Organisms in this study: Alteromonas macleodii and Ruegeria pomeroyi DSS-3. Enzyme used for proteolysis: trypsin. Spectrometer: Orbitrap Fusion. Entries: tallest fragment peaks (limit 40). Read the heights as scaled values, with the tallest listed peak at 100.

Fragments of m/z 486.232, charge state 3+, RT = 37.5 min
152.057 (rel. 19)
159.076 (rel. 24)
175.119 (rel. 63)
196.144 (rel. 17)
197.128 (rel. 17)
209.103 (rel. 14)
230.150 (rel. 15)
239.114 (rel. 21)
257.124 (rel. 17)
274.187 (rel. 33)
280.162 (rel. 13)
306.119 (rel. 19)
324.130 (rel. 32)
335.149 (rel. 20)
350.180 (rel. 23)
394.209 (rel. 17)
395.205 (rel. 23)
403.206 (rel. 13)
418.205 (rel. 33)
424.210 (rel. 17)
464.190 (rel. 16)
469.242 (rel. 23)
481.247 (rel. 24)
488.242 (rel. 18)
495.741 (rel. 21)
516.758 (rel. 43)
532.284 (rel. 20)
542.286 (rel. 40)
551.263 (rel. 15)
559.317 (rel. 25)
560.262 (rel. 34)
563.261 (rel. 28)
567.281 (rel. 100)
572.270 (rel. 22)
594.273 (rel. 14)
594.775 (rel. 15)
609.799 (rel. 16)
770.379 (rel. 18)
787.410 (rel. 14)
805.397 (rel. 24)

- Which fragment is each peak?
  {"159.076": "a2", "175.119": "y1", "209.103": "int AH", "239.114": "int HT", "280.162": "y4²⁺", "306.119": "b3-H2O", "324.130": "b3", "394.209": "y6²⁺", "424.210": "y11³⁺", "464.190": "b5-H2O", "488.242": "y8²⁺", "516.758": "y9²⁺", "542.286": "y4-NH3", "559.317": "y4", "567.281": "y10²⁺", "770.379": "y6-NH3", "787.410": "y6"}

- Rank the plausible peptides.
  DAHTGSTPMPMRR - confident, 99%